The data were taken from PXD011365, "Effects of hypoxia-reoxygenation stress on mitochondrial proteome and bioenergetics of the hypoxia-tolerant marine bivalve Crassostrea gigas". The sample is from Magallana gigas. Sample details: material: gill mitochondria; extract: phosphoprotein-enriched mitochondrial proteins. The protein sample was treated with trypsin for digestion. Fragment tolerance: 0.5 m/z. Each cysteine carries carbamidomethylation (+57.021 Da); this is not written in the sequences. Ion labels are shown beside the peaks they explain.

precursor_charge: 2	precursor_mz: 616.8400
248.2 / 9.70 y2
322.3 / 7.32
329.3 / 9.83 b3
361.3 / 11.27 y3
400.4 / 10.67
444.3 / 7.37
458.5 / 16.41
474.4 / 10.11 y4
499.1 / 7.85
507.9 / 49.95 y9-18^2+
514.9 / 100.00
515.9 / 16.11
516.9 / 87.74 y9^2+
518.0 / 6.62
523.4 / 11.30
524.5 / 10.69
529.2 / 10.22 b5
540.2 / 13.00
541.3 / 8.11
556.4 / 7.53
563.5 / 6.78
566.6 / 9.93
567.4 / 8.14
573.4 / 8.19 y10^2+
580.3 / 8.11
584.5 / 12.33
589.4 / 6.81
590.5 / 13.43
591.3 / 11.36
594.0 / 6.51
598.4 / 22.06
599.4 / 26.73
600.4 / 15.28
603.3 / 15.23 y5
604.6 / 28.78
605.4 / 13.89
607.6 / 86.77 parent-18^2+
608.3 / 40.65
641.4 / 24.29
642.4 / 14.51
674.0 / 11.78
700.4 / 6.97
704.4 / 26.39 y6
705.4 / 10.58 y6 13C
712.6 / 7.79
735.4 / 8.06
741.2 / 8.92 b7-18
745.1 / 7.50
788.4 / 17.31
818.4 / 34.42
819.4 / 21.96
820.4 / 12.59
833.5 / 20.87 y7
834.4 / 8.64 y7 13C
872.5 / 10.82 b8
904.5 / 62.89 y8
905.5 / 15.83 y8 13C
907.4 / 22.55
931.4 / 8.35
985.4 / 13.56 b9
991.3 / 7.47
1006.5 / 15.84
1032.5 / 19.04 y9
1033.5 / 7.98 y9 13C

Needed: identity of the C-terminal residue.
K = lysine.

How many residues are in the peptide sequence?
Residue count: 11.

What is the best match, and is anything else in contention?
SLQAETELITK - confident

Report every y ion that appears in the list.
y2, y3, y4, y5, y6, y7, y8, y9 and y10.

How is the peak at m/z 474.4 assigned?
What appears at m/z 474.4 is y4, namely the last 4 residues (LITK), charge 1+.

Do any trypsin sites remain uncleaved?
There are none.

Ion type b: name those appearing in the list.
b3, b5, b8 and b9.